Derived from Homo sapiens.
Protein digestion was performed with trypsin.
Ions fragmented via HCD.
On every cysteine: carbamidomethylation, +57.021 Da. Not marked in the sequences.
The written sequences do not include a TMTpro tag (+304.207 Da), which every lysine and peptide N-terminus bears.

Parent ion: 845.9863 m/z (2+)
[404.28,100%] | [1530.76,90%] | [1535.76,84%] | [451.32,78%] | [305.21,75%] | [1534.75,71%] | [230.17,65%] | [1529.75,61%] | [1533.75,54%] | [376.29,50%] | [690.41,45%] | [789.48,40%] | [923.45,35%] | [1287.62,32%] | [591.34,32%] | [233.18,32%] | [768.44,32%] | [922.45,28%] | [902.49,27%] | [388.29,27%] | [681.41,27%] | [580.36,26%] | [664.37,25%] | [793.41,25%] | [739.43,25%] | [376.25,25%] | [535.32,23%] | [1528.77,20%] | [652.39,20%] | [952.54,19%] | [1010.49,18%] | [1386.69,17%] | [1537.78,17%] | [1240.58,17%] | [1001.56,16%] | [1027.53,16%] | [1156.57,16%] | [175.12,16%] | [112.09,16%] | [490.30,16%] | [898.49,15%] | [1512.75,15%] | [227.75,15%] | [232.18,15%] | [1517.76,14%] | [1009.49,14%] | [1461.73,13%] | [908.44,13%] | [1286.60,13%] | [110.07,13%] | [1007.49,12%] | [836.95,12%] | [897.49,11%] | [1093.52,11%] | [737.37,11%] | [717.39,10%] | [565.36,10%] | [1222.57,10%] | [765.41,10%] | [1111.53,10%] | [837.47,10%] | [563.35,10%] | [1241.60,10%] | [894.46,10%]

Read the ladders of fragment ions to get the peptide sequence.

The 2+ precursor at m/z 845.9863 corresponds to a neutral mass of 1689.958 Da.

y ladder as read from the C-terminus, with water plus a proton (19.018) as the base:
y1 451.32: +432.30 = K(+304.21)
y2 565.36: +114.04 = N
y3 652.39: +87.03 = S
y4 739.43: +87.04 = S
y5 902.49: +163.06 = Y
y6 1001.56: +99.07 = V
From the last y ion to the intact peptide (MH+): 689.41 = an unresolved gap

b-ion series, N-terminus onward, starting at 1.007 (a proton):
b1 376.25: +375.24 = A with the terminal +304.21
b2 490.30: +114.05 = N
b3 591.34: +101.04 = T
b4 690.41: +99.07 = V
b5 789.48: +99.07 = V
b6 952.54: +163.06 = Y

Record: peptide ANTVVYSSNK, matched; mass 1689.955 Da, calculated.

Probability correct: 99%
Peak identities: 451.32 [y1 +K]; 565.36 [y2 +N]; 652.39 [y3 +S]; 739.43 [y4 +S]; 902.49 [y5 +Y]; 1001.56 [y6 +V]; 376.25 [b1 +A]; 490.30 [b2 +N]; 591.34 [b3 +T]; 690.41 [b4 +V]; 789.48 [b5 +V]; 952.54 [b6 +Y]; 563.35 [a3]; 837.47 [prec-NH3++]; 305.21 [whole tag]